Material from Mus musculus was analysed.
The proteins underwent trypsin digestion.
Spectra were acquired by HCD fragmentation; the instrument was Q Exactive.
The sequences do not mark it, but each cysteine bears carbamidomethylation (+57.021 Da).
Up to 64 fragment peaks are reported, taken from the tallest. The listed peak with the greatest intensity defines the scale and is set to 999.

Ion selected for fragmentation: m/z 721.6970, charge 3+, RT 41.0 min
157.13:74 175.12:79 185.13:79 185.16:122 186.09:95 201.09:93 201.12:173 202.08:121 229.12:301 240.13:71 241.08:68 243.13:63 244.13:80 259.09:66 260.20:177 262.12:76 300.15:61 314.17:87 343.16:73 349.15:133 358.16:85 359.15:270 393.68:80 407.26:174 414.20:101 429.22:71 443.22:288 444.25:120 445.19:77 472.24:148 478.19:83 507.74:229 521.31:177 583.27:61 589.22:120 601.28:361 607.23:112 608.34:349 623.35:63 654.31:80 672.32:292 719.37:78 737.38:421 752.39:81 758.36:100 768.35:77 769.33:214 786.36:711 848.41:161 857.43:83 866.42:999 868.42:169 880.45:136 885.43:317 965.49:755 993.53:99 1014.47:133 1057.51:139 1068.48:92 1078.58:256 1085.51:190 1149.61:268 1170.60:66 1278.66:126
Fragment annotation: 260.20 y2 | 407.26 y3 | 521.31 y4 | 608.34 y5 | 737.38 y6 | 866.42 y7 | 965.49 y8 | 1078.58 y9 | 1149.61 y10 | 1278.66 y11 | 244.13 b2 | 359.15 b3 | 472.24 b4 | 601.28 b5 | 672.32 b6 | 786.36 b7 | 393.68 b7^2 | 885.43 b8 | 443.22 b8^2 | 1014.47 b9 | 507.74 b9^2 | 1085.51 b10 | 719.37 y6-H2O | 848.41 y7-H2O | 583.27 b5-H2O | 654.31 b6-H2O | 768.35 b7-H2O | 769.33 b7-NH3 | 1068.48 b10-NH3 | 444.25 a4 | 758.36 a7 | 857.43 a8 | 1057.51 a10 | 157.13 AL-CO internal | 185.13 AL internal | 186.09 AN internal | 201.09 EA internal | 201.12 DL-CO internal | 202.08 SN internal | 229.12 DL internal | 241.08 EE-H2O internal | 243.13 LE internal | 259.09 EE internal | 262.12 NF internal | 300.15 VEA internal | 314.17 LEA internal | 343.16 NVE internal | 349.15 SNF internal | 358.16 DLE internal | 414.20 EANV internal | 445.19 SDLE internal | 478.19 ESNF internal
Likeliest peptide: [+27.9949]-KSDLEANVEALVEESNFLK (0.90)
Modified residues: formylation on the N-terminus
Elemental formula: C94H151N23O35
Monoisotopic mass: 2162.0743 Da
Cleavages seen: 16 of 18
Measured neutral mass: 2162.069 Da
Residues whose order the peaks leave open: K1-S2, L18-K19